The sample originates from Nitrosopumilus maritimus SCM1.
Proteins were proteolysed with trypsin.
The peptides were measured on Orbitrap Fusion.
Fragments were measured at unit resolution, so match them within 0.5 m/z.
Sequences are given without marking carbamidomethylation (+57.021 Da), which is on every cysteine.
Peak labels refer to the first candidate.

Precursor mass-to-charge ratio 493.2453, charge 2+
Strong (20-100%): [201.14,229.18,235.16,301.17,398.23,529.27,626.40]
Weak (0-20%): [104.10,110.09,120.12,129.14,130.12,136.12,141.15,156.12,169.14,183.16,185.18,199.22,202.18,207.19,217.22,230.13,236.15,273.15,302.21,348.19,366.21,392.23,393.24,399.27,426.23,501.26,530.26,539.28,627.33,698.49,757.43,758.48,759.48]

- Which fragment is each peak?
  - 392.23: y3
- 529.27: y4
- 626.40: y5
- 201.14: a2
- 229.18: y2 or b2
- 757.43: y6 or b6
- 104.10: immonium M
- 110.09: immonium H
- 136.12: immonium Y
- 393.24: y3 iso1
- 530.26: y4 iso1
- 627.33: y5 iso1

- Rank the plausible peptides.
  DLMPHYPI
Probability: 0.99

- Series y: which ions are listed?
  y3, y4 and y5.

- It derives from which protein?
  CMP/dCMP deaminase zinc-binding (Nmar_1471, A9A4R3), residues 113 to 120.

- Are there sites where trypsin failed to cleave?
  No missed sites.

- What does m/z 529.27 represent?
  The peak at m/z 529.27 is the ion y4, which here means the last 4 residues (HYPI), charge 1+.